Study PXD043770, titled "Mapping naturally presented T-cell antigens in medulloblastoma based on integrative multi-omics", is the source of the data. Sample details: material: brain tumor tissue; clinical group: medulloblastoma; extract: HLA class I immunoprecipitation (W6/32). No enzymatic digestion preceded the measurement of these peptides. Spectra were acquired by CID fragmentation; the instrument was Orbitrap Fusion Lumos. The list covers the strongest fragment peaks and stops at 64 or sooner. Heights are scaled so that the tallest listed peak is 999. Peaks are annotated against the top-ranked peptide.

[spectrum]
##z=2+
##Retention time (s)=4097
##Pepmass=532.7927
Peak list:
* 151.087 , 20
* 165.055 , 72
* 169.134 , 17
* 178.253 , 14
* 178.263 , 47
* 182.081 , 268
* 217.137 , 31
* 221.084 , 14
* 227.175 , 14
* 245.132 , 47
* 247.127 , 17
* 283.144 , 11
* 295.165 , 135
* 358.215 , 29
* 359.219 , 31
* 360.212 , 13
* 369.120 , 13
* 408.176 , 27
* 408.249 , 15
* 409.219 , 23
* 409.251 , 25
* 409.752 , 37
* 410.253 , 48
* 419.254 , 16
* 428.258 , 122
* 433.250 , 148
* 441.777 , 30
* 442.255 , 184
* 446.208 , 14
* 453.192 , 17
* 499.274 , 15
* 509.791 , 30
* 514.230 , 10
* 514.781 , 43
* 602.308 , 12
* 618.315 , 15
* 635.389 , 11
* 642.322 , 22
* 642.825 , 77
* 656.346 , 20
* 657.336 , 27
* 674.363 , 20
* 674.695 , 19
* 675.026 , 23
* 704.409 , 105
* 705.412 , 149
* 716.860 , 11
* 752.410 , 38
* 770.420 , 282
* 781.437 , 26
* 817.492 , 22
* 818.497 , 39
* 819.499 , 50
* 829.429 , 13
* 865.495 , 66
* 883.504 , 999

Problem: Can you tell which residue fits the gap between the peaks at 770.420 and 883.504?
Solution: Gap: 113.084 | Match: leucine or isoleucine (L/I) | Residue mass: 113.084

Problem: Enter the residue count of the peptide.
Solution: Peptide length = 9 residues.

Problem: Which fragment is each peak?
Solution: 182.081 y1 +Y | 295.165 y2 +L | 408.249 y3 +L | 409.219 b4 | 657.336 b6 +TF | 770.420 b7 +L | 883.504 b8 +L | 442.255 b8 2+ | 752.410 b7-H2O | 865.495 b8-H2O | 433.250 b8-H2O 2+ | 227.175 internal LL

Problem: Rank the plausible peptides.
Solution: TGLHTFLLY
Estimated probability: 99%

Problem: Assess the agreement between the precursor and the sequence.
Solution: The calculated m/z is 532.7924, so the error is +0.6 ppm.

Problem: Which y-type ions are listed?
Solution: y1, y2 and y3.

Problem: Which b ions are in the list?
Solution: b4, b6, b7 and b8.